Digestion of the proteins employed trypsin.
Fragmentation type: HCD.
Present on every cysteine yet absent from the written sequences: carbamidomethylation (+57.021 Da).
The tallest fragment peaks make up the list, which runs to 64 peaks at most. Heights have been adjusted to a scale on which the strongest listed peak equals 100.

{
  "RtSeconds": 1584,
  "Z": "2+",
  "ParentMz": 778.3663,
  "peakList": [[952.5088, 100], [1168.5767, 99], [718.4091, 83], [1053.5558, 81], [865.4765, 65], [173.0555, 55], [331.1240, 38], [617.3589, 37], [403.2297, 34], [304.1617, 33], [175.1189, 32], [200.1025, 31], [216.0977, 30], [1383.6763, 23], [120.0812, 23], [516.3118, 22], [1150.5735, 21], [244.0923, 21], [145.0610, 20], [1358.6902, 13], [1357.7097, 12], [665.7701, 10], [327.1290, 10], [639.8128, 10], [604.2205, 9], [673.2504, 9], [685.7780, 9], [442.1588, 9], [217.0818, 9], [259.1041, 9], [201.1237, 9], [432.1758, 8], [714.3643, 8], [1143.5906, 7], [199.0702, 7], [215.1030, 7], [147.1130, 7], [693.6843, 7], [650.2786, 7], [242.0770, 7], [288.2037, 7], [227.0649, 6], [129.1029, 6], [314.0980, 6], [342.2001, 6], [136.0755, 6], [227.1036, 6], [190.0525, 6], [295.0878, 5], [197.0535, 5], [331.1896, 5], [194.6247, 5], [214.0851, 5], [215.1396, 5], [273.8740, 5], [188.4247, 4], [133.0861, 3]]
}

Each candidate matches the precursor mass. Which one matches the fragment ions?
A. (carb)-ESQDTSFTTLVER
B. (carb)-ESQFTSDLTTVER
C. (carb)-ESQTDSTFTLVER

(carb)-ESQDTSFTTLVER, choice A.

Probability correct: 99%
Marked peaks: 120.08 F immonium, 145.06 a1, 173.06 b1, 175.12 y1, 199.07 DT-H2O internal, 215.14 TL internal, 216.10 SQ internal, 217.08 DT internal, 242.08 b2-H2O, 244.09 QD internal, 304.16 y2, 331.12 SQD internal, 342.20 LVE internal, 403.23 y3, 516.31 y4, 604.22 b5, 617.36 y5, 639.81 y11-H2O++, 718.41 y6, 865.48 y7, 952.51 y8, 1053.56 y9, 1150.57 y10-H2O, 1168.58 y10, 1383.68 y12